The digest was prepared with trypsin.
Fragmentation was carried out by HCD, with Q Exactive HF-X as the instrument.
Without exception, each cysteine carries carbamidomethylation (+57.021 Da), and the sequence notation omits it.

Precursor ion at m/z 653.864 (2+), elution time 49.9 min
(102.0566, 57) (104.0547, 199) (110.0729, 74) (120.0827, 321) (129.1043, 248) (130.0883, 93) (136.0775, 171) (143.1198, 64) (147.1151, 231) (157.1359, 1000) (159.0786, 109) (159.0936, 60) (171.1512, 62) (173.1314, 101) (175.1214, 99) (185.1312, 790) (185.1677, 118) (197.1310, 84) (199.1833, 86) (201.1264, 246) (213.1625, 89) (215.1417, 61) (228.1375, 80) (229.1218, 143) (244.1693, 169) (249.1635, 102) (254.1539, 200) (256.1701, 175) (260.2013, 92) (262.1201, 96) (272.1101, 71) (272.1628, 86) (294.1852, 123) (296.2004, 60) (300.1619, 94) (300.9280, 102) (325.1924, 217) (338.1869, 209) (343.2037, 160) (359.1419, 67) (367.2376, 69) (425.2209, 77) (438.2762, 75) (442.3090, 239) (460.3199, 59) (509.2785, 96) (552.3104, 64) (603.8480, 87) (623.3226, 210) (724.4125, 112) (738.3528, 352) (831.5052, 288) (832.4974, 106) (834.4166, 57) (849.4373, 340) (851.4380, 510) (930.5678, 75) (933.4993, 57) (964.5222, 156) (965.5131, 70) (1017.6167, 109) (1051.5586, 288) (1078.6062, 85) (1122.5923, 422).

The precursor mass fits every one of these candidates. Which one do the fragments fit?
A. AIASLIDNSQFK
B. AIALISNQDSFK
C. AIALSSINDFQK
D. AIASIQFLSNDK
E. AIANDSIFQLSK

A - AIASLIDNSQFK.

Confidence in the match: 0.99
Marked peaks: 147.1151 [y1] | 294.1852 [y2] | 509.2785 [y4] | 623.3226 [y5] | 738.3528 [y6] | 851.4380 [y7] | 964.5222 [y8] | 1051.5586 [y9] | 1122.5923 [y10] | 185.1312 [b2] | 256.1701 [b3] | 343.2037 [b4] | 129.1043 [y1-H2O] | 130.0883 [y1-NH3] | 834.4166 [y7-NH3] | 325.1924 [b4-H2O] | 438.2762 [b5-H2O] | 157.1359 [a2] | 159.0786 [internal AS] | 173.1314 [internal SL-CO] | 201.1264 [internal SL] | 229.1218 [internal ID] | 254.1539 [internal IAS-H2O] | 272.1628 [internal IAS] | 120.0827 [imm(F)]